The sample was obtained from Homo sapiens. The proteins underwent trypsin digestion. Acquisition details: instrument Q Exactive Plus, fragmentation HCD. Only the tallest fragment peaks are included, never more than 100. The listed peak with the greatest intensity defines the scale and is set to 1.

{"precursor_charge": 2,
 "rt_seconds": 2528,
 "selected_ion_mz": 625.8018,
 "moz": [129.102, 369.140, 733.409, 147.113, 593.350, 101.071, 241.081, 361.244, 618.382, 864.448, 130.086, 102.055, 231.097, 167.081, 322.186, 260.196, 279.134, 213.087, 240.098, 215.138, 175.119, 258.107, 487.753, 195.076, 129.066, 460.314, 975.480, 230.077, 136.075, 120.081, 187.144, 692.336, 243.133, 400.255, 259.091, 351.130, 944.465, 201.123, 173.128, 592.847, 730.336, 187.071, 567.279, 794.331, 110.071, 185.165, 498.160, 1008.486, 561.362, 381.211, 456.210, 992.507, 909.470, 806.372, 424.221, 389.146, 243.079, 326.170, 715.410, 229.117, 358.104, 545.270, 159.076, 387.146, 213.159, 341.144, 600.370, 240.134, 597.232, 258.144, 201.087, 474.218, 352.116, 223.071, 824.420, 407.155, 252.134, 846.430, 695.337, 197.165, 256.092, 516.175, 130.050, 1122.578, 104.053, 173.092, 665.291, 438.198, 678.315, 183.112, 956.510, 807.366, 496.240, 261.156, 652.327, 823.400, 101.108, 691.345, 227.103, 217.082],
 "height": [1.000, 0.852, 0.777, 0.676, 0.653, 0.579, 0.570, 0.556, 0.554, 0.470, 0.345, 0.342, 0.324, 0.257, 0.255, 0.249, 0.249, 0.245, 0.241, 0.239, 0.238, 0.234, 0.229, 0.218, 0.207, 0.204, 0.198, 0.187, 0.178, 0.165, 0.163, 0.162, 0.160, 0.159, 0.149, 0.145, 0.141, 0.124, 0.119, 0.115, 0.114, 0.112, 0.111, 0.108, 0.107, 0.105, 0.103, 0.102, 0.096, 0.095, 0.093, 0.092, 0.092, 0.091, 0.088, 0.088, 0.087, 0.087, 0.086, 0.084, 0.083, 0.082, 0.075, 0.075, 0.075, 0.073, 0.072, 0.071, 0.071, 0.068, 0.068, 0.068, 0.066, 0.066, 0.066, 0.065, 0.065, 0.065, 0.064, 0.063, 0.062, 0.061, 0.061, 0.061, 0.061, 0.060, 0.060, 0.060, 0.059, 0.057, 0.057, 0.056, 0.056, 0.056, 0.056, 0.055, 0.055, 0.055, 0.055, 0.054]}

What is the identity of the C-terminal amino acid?
Lysine, written K.

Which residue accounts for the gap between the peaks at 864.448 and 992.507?
The two peaks differ by 128.059; this matches glutamine (Q), residue mass 128.059.

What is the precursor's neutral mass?
1249.589 Da = 2 × (m/z − 1.00728).

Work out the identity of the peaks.
147.113 → y1 +K
260.196 → y2 +L
361.244 → y3 +T
460.314 → y4 +V
561.362 → y5 +T
618.382 → y6 +G
733.409 → y7 +D
864.448 → y8 +M
992.507 → y9 +Q
259.091 → b2 +EE
387.146 → b3 +Q
129.102 → y1-H2O
130.086 → y1-NH3
600.370 → y6-H2O
846.430 → y8-H2O
975.480 → y9-NH3
487.753 → y9-H2O(2+)
241.081 → b2-H2O
369.140 → b3-H2O
102.055 → a1
231.097 → a2
159.076 → int(GT)
173.128 → int(TV-CO)
183.112 → int(TV-H2O)
187.144 → int(TL-CO)
201.123 → int(TV)
215.138 → int(TL)
240.098 → int(EQ-H2O)
240.134 → int(GTV-H2O)
258.107 → int(EQ)
258.144 → int(GTV)
389.146 → int(EQM)
101.071 → imm(Q)
101.108 → imm(K)
104.053 → imm(M)

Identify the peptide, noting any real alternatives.
EEQMDGTVTLK (99%)
Likely interfering peptide: KLVSAVVEYGGK [z=2] - y3 261.156, y4 424.221, y6 652.327, y9 909.470